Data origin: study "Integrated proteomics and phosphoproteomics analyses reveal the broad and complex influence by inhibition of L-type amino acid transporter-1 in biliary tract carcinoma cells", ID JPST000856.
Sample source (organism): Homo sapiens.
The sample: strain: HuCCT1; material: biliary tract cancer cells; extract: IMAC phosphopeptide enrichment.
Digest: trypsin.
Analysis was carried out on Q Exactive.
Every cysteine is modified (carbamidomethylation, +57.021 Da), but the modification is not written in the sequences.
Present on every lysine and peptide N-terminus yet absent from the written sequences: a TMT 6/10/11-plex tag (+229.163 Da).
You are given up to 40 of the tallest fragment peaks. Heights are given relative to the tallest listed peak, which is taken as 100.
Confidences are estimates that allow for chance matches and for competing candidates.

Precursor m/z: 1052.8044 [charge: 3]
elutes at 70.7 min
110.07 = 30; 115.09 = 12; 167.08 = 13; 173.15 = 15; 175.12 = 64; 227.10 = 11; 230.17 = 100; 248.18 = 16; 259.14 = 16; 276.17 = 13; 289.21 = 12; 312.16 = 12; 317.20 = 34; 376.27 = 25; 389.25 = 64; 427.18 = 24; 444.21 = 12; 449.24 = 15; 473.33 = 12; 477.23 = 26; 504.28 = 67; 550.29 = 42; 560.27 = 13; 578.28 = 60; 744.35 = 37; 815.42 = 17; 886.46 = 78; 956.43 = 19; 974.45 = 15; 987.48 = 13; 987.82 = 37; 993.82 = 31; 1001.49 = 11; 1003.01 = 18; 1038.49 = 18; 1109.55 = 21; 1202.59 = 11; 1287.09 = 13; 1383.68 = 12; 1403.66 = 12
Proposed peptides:
1. SCTPS(+79.97)PDQISHRAS(+79.97)LEDAPVDDLTR, probability 75%
2. SCTPS(+79.97)PDQIS(+79.97)HRASLEDAPVDDLTR, probability 25%
Localization is not certain.
From protein: Zinc finger CCCH-type antiviral protein 1 (ZC3HAV1, Q7Z2W4) | Organism: Homo sapiens | Precursor neutral mass: 3155.391 Da
Assigned peaks (top candidate): imm(H) at 110.07 | y1 at 175.12 | whole tag at 230.17 | y2-NH3 at 259.14 | y2 at 276.17 | a1 at 289.21 | int. PVD at 312.16 | b1 at 317.20 | y3 at 389.25 | int. PVDD at 427.18 | int. DQIS at 444.21 | a2 at 449.24 | b2 at 477.23 | y4 at 504.28 | a3 at 550.29 | b3-H2O at 560.27 | b3 at 578.28 | b5-H3PO4 at 744.35 | y7 at 815.42 | y8 at 886.46 | b7-H3PO4 at 956.43 | y9 at 1001.49 | y18-H3PO4++ at 1003.01 | y13-H3PO4 at 1383.68